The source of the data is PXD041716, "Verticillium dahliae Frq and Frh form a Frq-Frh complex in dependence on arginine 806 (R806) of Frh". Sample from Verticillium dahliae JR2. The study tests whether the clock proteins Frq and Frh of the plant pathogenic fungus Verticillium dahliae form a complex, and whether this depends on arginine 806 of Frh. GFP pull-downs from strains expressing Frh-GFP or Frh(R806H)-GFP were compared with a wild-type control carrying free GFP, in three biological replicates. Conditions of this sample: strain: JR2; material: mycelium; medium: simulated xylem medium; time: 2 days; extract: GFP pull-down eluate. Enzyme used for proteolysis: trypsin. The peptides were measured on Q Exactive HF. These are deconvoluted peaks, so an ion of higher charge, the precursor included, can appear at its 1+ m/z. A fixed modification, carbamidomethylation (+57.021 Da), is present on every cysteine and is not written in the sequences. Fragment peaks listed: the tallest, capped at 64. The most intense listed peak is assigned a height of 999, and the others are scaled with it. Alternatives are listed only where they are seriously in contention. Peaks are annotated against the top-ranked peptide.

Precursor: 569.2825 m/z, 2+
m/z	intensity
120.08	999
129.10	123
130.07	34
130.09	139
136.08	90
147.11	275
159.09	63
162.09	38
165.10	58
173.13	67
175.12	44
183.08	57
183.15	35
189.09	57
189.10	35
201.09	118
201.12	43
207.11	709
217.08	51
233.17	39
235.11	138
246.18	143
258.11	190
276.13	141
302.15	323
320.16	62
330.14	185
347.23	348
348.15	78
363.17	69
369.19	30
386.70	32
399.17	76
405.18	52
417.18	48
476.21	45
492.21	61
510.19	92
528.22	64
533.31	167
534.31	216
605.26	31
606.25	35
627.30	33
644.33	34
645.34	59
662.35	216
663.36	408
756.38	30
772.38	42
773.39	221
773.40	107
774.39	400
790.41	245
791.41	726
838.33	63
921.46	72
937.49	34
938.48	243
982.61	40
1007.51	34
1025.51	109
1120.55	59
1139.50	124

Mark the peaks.
147.11 y1 | 246.18 y2 | 347.23 y3 | 533.31 y4 | 662.35 y5 | 790.41 y6 | 937.49 y7 | 201.09 b2 | 348.15 b3 | 476.21 b4 | 605.26 b5 | 129.10 y1-H2O | 130.09 y1-NH3 | 773.39 y6-NH3 | 386.70 y6-H2O^2+ | 183.08 b2-H2O | 330.14 b3-H2O | 320.16 a3 | 363.17 int(SFQ) | 399.17 int(EWT-H2O) | 405.18 int(FQE) | 417.18 int(EWT) | 492.21 int(SFQE) | 120.08 imm. F | 159.09 imm. W

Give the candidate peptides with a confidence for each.
[Acetyl]-ASFQEWTVK (confidence 99%)

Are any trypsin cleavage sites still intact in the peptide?
No missed sites.

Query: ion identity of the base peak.
The ion imm. F accounts for m/z 120.08: the immonium ion of phenylalanine.

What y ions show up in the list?
y1, y2, y3, y4, y5, y6 and y7.